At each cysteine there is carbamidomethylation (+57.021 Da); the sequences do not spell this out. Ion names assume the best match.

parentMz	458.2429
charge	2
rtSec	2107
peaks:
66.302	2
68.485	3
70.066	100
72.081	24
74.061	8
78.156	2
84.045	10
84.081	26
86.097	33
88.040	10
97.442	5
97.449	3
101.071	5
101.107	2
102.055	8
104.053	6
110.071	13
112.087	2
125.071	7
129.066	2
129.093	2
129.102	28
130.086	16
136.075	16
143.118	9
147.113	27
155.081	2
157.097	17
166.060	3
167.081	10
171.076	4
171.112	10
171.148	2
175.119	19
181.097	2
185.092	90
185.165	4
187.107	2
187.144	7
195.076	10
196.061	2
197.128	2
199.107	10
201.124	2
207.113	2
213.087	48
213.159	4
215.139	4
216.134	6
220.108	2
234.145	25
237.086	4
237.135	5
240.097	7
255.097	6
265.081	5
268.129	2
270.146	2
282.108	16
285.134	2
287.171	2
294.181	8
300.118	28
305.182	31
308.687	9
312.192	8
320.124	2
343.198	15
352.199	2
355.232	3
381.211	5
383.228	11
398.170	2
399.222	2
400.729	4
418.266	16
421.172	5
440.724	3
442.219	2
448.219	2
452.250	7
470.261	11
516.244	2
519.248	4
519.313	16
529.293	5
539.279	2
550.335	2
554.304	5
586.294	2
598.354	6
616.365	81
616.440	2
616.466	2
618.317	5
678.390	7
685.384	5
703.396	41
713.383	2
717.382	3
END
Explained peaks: 147.113: y1, 234.145: y2, 305.182: y3, 418.266: y4, 519.313: y5, 616.365: y6, 308.687: y6++, 703.396: y7, 352.199: y7++, 400.729: y8++, 213.087: b2, 300.118: b3, 129.102: y1-H2O, 130.086: y1-NH3, 216.134: y2-H2O, 287.171: y3-H2O, 201.124: y4-NH3++, 598.354: y6-H2O, 685.384: y7-H2O, 343.198: y7-H2O++, 195.076: b2-H2O, 282.108: b3-H2O, 88.040: a1, 185.092: a2, 171.112: PT-CO internal, 181.097: PT-H2O internal, 187.144: TL-CO internal, 197.128: TL-H2O internal, 199.107: PT internal, 215.139: TL internal, 294.181: PTL-H2O internal, 312.192: PTL internal, 383.228: PTLA internal, 399.222: SPTL internal, 470.261: PTLAS internal, 70.066: Imm-P, 74.061: Imm-T, 84.081: Imm-K-NH3, 86.097: Imm-L/I, 101.107: Imm-K
Best match: DPSPTLASK
Confidence: almost certain, 99%
Alternatives: none found
Modifications: none
Chemical formula: C39H66N10O15
Error: +0.4 ppm
Matched intensity: 73%
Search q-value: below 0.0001
Taxon: Mus musculus
Order not shown by the fragments: none

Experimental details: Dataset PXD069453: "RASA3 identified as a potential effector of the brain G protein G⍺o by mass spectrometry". The sample was prepared from Mus musculus. Recorded for this sample: material: whole brain lysate immunoprecipitate; treatment: anti-Gαo IP, GDP; dose: 100 µM nucleotide; extract: gel plug in-gel tryptic digest. Cleaved with trypsin. The instrument in this experiment was Q Exactive Plus; ions were fragmented by HCD.